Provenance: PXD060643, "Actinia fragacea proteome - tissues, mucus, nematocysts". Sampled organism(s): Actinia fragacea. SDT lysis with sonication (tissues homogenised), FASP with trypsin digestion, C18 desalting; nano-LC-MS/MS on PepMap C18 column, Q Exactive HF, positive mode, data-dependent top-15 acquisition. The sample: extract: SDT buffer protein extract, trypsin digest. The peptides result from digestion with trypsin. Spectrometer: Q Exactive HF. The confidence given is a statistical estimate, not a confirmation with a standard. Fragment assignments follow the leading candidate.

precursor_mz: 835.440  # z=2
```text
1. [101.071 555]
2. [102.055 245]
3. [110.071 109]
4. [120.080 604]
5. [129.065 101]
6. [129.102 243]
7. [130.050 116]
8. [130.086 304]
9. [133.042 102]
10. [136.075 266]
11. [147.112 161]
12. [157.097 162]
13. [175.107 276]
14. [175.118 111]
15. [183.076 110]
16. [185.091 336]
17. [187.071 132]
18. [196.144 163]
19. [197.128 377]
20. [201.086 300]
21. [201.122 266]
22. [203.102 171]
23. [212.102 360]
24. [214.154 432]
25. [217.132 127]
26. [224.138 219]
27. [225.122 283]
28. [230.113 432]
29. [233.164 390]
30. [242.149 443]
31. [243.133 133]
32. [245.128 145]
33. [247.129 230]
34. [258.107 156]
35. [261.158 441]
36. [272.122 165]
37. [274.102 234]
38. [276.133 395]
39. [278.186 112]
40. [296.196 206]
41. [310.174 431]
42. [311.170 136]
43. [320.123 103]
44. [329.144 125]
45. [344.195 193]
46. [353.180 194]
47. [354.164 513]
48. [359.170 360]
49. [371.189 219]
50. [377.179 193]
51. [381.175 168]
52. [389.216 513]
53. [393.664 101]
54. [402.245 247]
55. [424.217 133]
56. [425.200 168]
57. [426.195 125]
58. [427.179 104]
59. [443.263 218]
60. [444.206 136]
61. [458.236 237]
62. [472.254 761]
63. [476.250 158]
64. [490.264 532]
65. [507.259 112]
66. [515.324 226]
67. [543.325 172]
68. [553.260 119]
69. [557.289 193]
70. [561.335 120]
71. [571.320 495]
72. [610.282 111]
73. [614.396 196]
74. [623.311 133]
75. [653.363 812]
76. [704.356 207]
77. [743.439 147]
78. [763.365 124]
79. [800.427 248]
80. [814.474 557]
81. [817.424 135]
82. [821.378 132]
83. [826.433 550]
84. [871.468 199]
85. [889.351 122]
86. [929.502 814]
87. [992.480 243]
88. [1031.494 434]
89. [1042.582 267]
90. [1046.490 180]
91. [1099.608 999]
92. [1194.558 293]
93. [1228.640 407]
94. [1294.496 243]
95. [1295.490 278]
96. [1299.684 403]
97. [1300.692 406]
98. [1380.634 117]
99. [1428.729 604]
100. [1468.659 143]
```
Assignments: [(175.118, "y1 +R"), (402.245, "y3 +NL"), (515.324, "y4 +I"), (614.396, "y5 +V"), (743.439, "y6 +E"), (814.474, "y7 +A"), (929.502, "y8 +D"), (1042.582, "y9 +I"), (1099.608, "y10 +G"), (1228.640, "y11 +E"), (1299.684, "y12 +A"), (1428.729, "y13 +E"), (242.149, "b2 +QL"), (371.189, "b3 +E"), (224.138, "b2-H2O"), (225.122, "b2-NH3"), (353.180, "b3-H2O"), (354.164, "b3-NH3"), (424.217, "b4-H2O"), (425.200, "b4-NH3"), (553.260, "b5-H2O"), (610.282, "b6-H2O"), (101.071, "a1"), (214.154, "a2"), (826.433, "p-H2O 2+"), (258.107, "internal AEG"), (102.055, "imm E"), (1300.692, "y12 isotope")]
Assignment: QLEAEGIDAEVINLR (confidence 0.99)
Chemical formula: C71H120N20O26; Monoisotopic mass: 1668.8683 Da; Matched intensity: 36%; Bond coverage: 12 of 14; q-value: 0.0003; Order taken from the database: Q1-L2, N13-L14
Apparently also in the isolation window: TTSGEYC[+57.0215]AFPFVYK, charge 2, m/z 835.38; its peaks: y1 147.112, b2 203.102, y2 310.174, y5 653.363, y6 800.427, y7 871.468, y8 1031.494, y9 1194.558